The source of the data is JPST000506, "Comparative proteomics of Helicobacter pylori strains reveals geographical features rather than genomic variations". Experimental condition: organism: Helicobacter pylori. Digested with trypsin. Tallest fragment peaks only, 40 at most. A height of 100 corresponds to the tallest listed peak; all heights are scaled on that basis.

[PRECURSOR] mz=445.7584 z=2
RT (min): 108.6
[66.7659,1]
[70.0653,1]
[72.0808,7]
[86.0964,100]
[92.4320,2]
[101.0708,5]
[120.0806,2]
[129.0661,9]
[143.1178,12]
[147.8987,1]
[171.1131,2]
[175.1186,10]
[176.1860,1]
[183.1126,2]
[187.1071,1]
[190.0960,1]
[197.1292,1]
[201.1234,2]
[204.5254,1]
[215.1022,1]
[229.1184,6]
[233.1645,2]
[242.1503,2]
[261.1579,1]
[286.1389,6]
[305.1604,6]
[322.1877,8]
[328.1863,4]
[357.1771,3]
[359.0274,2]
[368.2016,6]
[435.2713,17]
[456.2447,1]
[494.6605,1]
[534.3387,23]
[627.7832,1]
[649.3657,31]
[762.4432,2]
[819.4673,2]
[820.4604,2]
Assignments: {"imm L/I": 86.0964, "y5+": 649.3657, "y4+": 534.3387, "y3+": 435.2713, "GL-CO internal": 143.1178, "y1+": 175.1186, "b2+": 129.0661, "y2+": 322.1877, "imm V": 72.0808, "LD internal": 229.1184, "GLD internal": 286.1389, "y2-NH3+": 305.1604, "a2+": 101.0708, "LDV internal": 328.1863, "b4+": 357.1771, "GL internal": 171.1131, "y7+": 819.4673, "b3+": 242.1503, "y6+": 762.4432, "imm F": 120.0806, "LF-CO internal": 233.1645, "LD-CO internal": 201.1234, "b5+": 456.2447, "DV internal": 215.1022, "LF internal": 261.1579, "DV-CO internal": 187.1071}
Plausible peptides:
#1 AGLDVLFR, probability 99%
Mass error: +0.1 ppm | Cleavages seen: 7 of 7 | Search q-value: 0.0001 | Measured neutral mass: 889.502 Da